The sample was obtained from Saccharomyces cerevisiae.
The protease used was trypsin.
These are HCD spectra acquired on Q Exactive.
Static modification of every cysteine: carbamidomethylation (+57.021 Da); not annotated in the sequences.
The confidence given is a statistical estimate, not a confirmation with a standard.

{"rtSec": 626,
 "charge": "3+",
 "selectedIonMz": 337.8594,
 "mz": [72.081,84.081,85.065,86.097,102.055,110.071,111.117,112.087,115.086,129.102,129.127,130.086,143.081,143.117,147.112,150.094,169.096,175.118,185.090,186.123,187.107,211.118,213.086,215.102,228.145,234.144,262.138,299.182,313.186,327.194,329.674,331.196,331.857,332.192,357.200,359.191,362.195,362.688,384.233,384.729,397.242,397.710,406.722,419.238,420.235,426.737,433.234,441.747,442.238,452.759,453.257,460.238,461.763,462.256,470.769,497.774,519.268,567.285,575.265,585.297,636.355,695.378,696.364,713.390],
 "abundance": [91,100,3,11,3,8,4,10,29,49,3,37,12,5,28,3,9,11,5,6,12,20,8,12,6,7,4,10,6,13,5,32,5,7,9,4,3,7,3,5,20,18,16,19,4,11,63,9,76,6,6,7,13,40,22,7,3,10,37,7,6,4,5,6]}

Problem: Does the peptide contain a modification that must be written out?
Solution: No, nothing to report.

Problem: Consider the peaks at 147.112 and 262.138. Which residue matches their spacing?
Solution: Subtraction gives 115.026, which matches the residue mass of aspartate (D) (115.027).

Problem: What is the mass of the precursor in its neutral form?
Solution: 1010.556 Da [(m/z − 1.00728) × 3].

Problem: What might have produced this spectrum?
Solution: AARPTRPDK
Confidence: 99%

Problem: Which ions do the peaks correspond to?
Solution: 84.081 is immonium K-NH3; 112.087 is immonium R-NH3; 115.086 is a2; 129.102 is y1-H2O; 130.086 is y1-NH3; 143.081 is b2; 147.112 is y1; 150.094 is b3^2; 262.138 is y2; 299.182 is b3; 327.194 is b6^2; 331.857 is precursor-H2O^3; 357.200 is y6^2; 359.191 is y3; 426.737 is y7-NH3^2; 433.234 is b8^2; 461.763 is y8-H2O^2; 462.256 is y8-NH3^2; 470.769 is y8^2; 567.285 is internal PTRPD; 636.355 is b6-NH3; 695.378 is y6-H2O; 696.364 is y6-NH3; 713.390 is y6

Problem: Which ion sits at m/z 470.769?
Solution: m/z 470.769 is due to y8^2, that is, the last 8 residues (ARPTRPDK), charge 2+.

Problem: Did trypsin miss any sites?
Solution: Zero.

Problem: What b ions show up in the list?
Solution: b2, b3, b6 and b8.

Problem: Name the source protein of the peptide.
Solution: Large ribosomal subunit protein eL15A (RPL15A, P05748), residues 39 to 47; number of other genes with the same peptide: 1.